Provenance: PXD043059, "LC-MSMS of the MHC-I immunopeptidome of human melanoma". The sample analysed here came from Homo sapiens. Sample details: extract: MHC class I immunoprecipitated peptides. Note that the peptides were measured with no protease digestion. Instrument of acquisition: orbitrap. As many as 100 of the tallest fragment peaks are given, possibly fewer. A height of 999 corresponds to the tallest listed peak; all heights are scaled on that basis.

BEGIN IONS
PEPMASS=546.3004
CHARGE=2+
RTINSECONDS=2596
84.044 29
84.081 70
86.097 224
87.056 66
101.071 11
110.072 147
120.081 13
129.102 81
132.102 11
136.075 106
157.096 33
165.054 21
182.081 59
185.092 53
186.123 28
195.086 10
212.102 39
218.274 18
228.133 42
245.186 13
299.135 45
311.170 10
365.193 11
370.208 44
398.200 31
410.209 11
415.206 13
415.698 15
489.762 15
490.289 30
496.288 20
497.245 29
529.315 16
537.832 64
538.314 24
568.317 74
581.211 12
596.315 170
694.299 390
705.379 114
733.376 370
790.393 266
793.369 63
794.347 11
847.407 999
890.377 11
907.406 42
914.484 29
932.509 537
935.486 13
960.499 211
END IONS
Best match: RPENVHGGIL (prob. 0.99)
Mods: none
Elemental formula: C47H78N16O14
Backbone bonds with an ion: 7 of 9
Protein match: Helicase-like transcription factor (HLTF, Q14527)
Protein positions: 283-292
Species: Homo sapiens
Order not fixed by the main ion series: P2-N4
Fragment ions:
ion	m/z
y1+	132.10
y2+	245.19
y5+	496.29
y9+	935.49
b4+	497.25
b5+	596.32
b6+	733.38
b7+	790.39
b8+	847.41
b9+	960.50
b3-H2O+	365.19
b8-H2O++	415.21
b8-NH3++	415.70
a5+	568.32
a6+	705.38
a9+	932.51
int HG	195.09
int GGI	228.13
Imm-E-H2O	84.04
Imm-L/I	86.10
Imm-N	87.06
Imm-H	110.07